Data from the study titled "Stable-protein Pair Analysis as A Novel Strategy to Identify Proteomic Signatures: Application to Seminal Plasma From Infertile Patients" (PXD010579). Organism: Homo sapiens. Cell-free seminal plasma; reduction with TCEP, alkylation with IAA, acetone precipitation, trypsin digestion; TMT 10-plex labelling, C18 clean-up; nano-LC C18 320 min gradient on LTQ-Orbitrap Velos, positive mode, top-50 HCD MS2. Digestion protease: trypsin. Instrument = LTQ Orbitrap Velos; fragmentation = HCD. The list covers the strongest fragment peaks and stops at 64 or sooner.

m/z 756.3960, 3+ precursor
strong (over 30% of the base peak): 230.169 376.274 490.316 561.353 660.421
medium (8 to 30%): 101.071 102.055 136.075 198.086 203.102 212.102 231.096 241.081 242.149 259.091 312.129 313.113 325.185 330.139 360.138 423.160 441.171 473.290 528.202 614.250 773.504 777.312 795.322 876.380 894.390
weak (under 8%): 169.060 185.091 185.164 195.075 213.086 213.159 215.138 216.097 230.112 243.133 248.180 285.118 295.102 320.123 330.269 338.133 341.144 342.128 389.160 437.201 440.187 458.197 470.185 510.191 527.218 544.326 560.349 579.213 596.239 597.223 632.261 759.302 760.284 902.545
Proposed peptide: QGGSQSSYVLQTEELVANK[TMT6plex], probability 99%
Precursor mass error: +0.8 ppm | Share of listed intensity explained: 86% | Backbone bonds with an ion: 11 of 18 | Precursor neutral mass: 2266.166 Da
Identified fragments:
- 101.071: a1
- 102.055: imm. E
- 136.075: imm. Y
- 169.060: b2-NH3
- 185.164: internal-VL-CO
- 198.086: internal-SQ-H2O
- 203.102: internal-TE-CO
- 212.102: internal-QT-H2O
- 213.086: internal-TE-H2O
- 213.159: internal-VL
- 215.138: internal-EL-CO
- 216.097: internal-SQ
- 230.112: internal-QT
- 230.169: cleaved tag
- 231.096: internal-TE
- 241.081: internal-EE-H2O
- 242.149: internal-LQ
- 243.133: internal-EL
- 259.091: internal-EE
- 312.129: b4-H2O
- 313.113: b4-NH3
- 320.123: internal-SSY-H2O
- 330.139: b4
- 338.133: internal-SSY
- 342.128: internal-TEE-H2O
- 360.138: internal-TEE
- 376.274: y1
- 437.201: internal-SSYV
- 440.187: b5-H2O
- 441.171: b5-NH3
- 458.197: b5
- 473.290: y2-NH3
- 490.316: y2
- 527.218: b6-H2O
- 528.202: b6-NH3
- 544.326: y3-NH3
- 561.353: y3
- 614.250: b7-H2O
- 632.261: b7
- 660.421: y4
- 773.504: y5
- 777.312: b8-H2O
- 795.322: b8
- 876.380: b9-H2O
- 894.390: b9
- 902.545: y6